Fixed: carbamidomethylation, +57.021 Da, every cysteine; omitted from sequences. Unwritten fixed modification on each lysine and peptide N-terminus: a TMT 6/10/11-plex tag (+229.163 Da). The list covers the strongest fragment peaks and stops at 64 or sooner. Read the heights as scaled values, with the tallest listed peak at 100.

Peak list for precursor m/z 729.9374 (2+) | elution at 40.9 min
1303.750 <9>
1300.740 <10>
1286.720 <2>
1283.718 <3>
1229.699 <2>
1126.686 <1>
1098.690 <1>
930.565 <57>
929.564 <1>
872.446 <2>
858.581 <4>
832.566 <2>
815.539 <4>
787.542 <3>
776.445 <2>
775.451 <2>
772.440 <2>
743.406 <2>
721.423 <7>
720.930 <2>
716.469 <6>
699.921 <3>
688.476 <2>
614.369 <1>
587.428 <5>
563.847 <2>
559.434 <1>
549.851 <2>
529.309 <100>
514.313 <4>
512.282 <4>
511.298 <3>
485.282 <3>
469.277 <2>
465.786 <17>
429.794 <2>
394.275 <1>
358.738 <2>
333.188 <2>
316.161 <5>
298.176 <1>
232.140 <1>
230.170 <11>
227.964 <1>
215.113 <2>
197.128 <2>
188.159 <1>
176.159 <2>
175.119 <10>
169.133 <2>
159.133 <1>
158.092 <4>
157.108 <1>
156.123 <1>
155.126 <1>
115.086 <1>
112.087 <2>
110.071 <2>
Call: KEVDPVTGR, 99%
Modifications: only the fixed ones
Formula: C58[13C]8H113N15[15N]2O19
Share of listed intensity explained: 80%
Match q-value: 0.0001
Precursor neutral mass: 1457.860 Da
What each peak is: 175.119 y(1), 232.140 y(2), 333.188 y(3), 529.309 y(5), 743.406 y(7), 872.446 y(8), 587.428 b(1), 716.469 b(2), 815.539 b(3), 930.565 b(4), 465.786 b(4)++, 514.313 b(5)++, 1126.686 b(6), 563.847 b(6)++, 614.369 b(7)++, 157.108 y(1)-H2O, 158.092 y(1)-NH3, 215.113 y(2)-NH3, 316.161 y(3)-NH3, 511.298 y(5)-H2O, 512.282 y(5)-NH3, 559.434 a(1), 688.476 a(2), 787.542 a(3), 1098.690 a(6), 720.930 prec-H2O++, 721.423 prec-NH3++, 169.133 internal PV-CO, 197.128 internal PV, 298.176 internal PVT, 112.087 Imm-R-NH3, 230.170 tag ion

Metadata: The sample was sourced from Drosophila melanogaster. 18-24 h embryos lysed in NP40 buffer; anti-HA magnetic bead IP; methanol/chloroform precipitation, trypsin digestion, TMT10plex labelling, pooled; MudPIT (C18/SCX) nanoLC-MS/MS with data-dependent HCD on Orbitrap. Sample details: material: embryos; time: 18-24 h after egg laying; extract: anti-HA immunoprecipitation; mixed conditions: BRWD3-HA IP and Oregon-R control IP, 3 replicates each. Digestion: trypsin. The mass spectrometer used was Orbitrap Fusion, with HCD as the fragmentation method.